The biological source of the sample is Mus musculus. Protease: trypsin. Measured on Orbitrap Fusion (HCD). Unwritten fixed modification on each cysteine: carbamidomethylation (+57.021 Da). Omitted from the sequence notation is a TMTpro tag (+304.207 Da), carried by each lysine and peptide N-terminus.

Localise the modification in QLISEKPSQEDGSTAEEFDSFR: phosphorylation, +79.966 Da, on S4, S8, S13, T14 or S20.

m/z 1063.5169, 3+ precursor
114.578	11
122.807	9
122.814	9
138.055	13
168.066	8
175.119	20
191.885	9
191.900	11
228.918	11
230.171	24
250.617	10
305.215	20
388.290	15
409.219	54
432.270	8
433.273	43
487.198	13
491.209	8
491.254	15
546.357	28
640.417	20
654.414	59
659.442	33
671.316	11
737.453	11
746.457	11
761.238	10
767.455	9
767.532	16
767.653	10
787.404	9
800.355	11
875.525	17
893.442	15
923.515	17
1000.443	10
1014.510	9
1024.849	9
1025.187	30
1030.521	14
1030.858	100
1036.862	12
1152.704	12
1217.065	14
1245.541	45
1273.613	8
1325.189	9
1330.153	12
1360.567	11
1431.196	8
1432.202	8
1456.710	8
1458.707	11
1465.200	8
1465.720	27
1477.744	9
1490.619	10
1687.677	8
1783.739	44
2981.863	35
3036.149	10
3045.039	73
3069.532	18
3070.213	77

The site that agrees with b6++ at 654.414 and b5 at 875.525 is S8 and not S4. The observation of y11 at 1245.541 and y12 at 1360.567 is consistent with S8 and inconsistent with S13. The ions y11 at 1245.541 and y12 at 1360.567 fit S8 and not T14. The site is S8: QLISEKPS[Phospho]QEDGSTAEEFDSFR.

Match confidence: very high
Peak assignments: 175.12 = y1 | 305.22 = tag ion | 409.22 = y3 | 433.27 = b1 | 546.36 = b2 | 654.41 = b6++ | 659.44 = b3 | 671.32 = y5 | 737.45 = b8-H3PO4++ | 800.36 = y6 | 875.53 = b5 | 923.52 = b11-H3PO4++ | 1000.44 = y8 | 1030.86 = precursor-H3PO4+++ | 1245.54 = y11 | 1360.57 = y12 | 1783.74 = y16-H3PO4